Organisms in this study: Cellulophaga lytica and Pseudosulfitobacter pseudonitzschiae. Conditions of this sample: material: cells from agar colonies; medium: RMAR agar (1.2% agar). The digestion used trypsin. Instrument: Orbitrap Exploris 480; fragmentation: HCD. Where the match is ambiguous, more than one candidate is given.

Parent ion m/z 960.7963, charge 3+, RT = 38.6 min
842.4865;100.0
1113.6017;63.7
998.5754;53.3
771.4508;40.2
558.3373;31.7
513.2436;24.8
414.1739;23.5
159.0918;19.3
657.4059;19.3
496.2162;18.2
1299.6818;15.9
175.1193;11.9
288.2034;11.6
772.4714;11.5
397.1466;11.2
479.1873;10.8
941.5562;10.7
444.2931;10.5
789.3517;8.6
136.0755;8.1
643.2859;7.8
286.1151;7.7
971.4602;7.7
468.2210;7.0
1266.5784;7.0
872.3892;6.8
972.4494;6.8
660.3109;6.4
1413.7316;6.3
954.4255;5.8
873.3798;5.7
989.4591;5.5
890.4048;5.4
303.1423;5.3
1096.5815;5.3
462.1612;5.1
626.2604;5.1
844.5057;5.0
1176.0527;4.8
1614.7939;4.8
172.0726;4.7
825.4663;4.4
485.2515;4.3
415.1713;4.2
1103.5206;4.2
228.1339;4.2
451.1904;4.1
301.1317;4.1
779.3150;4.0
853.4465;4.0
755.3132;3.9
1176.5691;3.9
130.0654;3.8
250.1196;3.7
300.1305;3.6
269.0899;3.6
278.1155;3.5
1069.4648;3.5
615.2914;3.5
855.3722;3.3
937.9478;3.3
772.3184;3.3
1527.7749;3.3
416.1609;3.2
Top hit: NGNQVFETVNYSNNWDGVANVNGVLR, 0.99
PTMs: none; Chemical formula: C124H186N38O42; Monoisotopic mass: 2879.3587 Da; Error: +2.9 ppm; Bond coverage: 22 of 25; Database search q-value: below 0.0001; Order taken from the database: N1-G2, V9-N10, G23-V24
Ions assigned: 175.12 [y1]; 288.20 [y2]; 444.29 [y4]; 558.34 [y5]; 657.41 [y6]; 771.45 [y7]; 842.49 [y8]; 941.56 [y9]; 998.58 [y10]; 1113.60 [y11]; 1299.68 [y12]; 1413.73 [y13]; 1527.77 [y14]; 1614.79 [y15]; 172.07 [b2]; 286.12 [b3]; 414.17 [b4]; 513.24 [b5]; 660.31 [b6]; 789.35 [b7]; 890.40 [b8]; 1103.52 [b10]; 1266.58 [b11]; 825.47 [y8-NH3]; 1096.58 [y11-NH3]; 937.95 [y17-NH3^2]; 1176.05 [y21-NH3^2]; 269.09 [b3-NH3]; 397.15 [b4-NH3]; 496.22 [b5-NH3]; 643.29 [b6-NH3]; 872.39 [b8-H2O]; 873.38 [b8-NH3]; 971.46 [b9-H2O]; 972.45 [b9-NH3]; 485.25 [a5]; 228.13 [internal QV]; 250.12 [internal NY-CO]; 278.12 [internal NY]; 300.13 [internal GNQ]; 301.13 [internal NW]; 415.17 [internal NNW]; 479.19 [internal NYSN]; 136.08 [immonium Y]; 159.09 [immonium W]